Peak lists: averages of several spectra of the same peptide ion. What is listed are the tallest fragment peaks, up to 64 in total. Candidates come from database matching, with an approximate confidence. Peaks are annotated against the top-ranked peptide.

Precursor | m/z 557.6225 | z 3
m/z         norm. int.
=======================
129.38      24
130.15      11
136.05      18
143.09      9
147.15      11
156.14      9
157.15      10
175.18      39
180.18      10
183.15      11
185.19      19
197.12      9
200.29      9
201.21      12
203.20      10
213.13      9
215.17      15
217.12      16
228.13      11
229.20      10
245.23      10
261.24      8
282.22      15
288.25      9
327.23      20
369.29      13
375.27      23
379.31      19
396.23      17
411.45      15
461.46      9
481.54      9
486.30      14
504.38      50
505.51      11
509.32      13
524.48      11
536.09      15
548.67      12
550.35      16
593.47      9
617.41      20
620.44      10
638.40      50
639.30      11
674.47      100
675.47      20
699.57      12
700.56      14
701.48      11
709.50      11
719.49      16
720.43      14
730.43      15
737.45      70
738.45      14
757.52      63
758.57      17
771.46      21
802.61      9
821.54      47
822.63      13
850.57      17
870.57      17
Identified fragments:
y1-H2O: 157.15
y1: 175.18
b3: 282.22
y2: 288.25
b7 2+: 369.29
y3: 375.27
b4: 396.23
y7 2+: 411.45
y4: 504.38
y4 isotope: 505.51
b5: 509.32
y5: 617.41
b6 or y11 2+: 638.40
y6: 674.47
y6 isotope: 675.47
b7: 737.45
b7 isotope: 738.45
y7: 821.54
y7 isotope: 822.63
b8: 850.57
Candidate: SGHNLEVIM(ox)GLESIR, 99%
Formula: C70H119N21O24S | Calculated monoisotopic mass: 1669.8458 Da | Matched intensity: 48% | Stretches of unproven order: S1-H3, E6-V7

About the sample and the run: organism=Zea mays. Tandem mass spectra were obtained by HCD. Fragment masses are of low resolution, good to about 0.5 m/z.